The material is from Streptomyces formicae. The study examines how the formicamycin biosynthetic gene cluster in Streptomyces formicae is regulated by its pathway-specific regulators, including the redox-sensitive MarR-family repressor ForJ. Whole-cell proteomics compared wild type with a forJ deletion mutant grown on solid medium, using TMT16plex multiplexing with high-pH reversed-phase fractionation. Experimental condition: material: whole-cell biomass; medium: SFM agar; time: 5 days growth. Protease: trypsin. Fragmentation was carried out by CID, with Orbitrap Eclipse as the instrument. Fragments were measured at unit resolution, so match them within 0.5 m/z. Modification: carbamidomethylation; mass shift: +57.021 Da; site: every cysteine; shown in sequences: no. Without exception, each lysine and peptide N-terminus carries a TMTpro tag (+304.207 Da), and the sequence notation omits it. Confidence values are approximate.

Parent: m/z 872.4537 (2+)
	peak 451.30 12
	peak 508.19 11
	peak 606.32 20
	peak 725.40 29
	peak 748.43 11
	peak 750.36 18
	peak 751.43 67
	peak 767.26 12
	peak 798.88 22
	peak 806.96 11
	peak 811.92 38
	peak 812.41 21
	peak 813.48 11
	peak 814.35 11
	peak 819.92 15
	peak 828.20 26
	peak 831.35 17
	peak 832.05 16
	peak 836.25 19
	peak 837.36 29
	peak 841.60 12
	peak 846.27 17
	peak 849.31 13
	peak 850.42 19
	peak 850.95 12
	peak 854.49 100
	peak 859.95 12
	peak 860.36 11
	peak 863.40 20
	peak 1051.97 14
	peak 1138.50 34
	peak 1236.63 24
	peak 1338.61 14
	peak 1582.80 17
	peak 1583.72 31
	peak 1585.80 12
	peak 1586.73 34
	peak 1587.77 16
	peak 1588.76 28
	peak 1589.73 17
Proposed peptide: TAEGPAYLEWFR (high)
PTMs: only the fixed ones | Explained intensity: 18% | Protein match: NG,NG-dimethylarginine dimethylaminohydrolase 1 (KY5_4570, A0A291QDC9) | Residues: 104-115 | Stretches of unproven order: A2-E3, G4-A6, L8-E9, W10-R12
Peak labels:
| m/z | ion |
|---|---|
| 508.19 | y3 |
| 606.32 | b3 |
| 750.36 | y5 |
| 831.35 | b6 |
| 863.40 | precursor-H2O²⁺ |
| 1138.50 | y9 |
| 1236.63 | b9 |
| 1338.61 | y11 |